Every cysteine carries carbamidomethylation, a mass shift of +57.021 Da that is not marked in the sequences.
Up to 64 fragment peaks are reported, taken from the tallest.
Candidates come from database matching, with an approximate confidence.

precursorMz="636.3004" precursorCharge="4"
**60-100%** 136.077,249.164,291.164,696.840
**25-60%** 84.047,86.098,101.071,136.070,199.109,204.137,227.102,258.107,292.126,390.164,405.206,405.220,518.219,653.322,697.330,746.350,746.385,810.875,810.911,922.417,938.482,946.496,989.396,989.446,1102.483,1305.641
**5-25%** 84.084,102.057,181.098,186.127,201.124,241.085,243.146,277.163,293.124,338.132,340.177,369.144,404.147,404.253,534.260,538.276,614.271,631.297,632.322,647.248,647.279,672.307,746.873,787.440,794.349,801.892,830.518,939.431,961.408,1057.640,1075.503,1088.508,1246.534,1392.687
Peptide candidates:
1. LYQPEYQEVSTEEQREEISGK	confident
Modifications: none; Monoisotopic mass: 2541.1871 Da; Share of listed intensity explained: 41%; Bonds covered: 11 of 20; Species: Homo sapiens; Neutral mass: 2541.172 Da
Annotated peaks:
86.098  L/I immonium
101.071  Q immonium
102.057  E immonium
136.077  Y immonium
204.137  y2
249.164  a2
291.164  y3
404.253  y4
405.220  b3
538.276  y9(2+)
614.271  b5-NH3
631.297  b5
653.322  y11(2+)
696.840  y12(2+)
746.385  y13(2+)
801.892  y14-H2O(2+)
810.875  y14(2+)
922.417  b7
946.496  y8
1305.641  y11
1392.687  y12

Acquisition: The specimen is from Homo sapiens. Conditions of this sample: material: induced pluripotent stem cells; strain: 32R1-P32. Protein digestion was performed with trypsin. Source instrument: TripleTOF 5600.